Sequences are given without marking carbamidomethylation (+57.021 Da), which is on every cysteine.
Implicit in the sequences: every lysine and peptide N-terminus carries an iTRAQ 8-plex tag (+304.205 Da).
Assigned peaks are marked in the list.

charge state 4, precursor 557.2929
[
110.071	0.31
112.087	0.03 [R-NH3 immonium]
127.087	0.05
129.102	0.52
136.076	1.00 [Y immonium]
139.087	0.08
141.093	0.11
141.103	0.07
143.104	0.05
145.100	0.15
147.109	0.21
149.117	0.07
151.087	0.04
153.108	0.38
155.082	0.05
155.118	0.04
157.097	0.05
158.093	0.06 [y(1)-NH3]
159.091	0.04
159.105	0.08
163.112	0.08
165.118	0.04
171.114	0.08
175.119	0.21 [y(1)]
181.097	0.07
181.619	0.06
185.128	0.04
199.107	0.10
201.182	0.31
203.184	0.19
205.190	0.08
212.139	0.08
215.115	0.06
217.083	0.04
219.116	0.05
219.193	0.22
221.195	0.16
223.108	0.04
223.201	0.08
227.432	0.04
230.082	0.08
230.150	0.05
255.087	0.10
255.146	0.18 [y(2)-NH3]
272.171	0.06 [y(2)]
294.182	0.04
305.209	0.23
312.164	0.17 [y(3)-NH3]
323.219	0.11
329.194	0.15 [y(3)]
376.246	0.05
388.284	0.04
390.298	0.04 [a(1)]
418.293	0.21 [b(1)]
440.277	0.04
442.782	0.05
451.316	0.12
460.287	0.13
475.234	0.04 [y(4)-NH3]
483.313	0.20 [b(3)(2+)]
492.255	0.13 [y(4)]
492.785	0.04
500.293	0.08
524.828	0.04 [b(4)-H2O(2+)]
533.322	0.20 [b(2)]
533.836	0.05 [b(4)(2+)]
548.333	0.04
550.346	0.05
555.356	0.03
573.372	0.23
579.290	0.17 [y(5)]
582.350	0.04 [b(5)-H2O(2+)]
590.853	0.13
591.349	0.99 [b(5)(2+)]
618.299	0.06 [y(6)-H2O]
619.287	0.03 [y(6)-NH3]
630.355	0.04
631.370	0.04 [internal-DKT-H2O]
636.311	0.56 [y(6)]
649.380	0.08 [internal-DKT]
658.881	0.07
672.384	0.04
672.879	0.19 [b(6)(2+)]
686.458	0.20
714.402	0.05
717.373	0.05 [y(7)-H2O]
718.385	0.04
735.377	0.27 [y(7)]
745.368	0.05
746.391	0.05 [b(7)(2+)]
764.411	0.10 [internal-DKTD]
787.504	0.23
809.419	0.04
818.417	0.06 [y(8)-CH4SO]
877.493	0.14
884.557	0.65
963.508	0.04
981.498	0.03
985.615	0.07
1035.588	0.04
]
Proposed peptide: IDKTDYM[Oxidation]VGSYGPR
Reliability: very strong, 99%
Close rivals: nothing close
Calculated mass: 2225.1612 Da | Precursor error: -8.4 ppm | From protein: Rho GDP-dissociation inhibitor 1 (ARHGDIA, A0A452FK82) | Location: 139-152 | Order taken from the database: none

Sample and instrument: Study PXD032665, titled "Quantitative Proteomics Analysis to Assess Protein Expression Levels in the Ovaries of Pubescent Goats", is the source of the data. Taxonomy: Capra hircus. The sample: strain: Anhui white goat; material: ovary; itraq mix: prepubertal and pubertal ovaries. Digest: trypsin. The mass spectrometer was Q Exactive HF.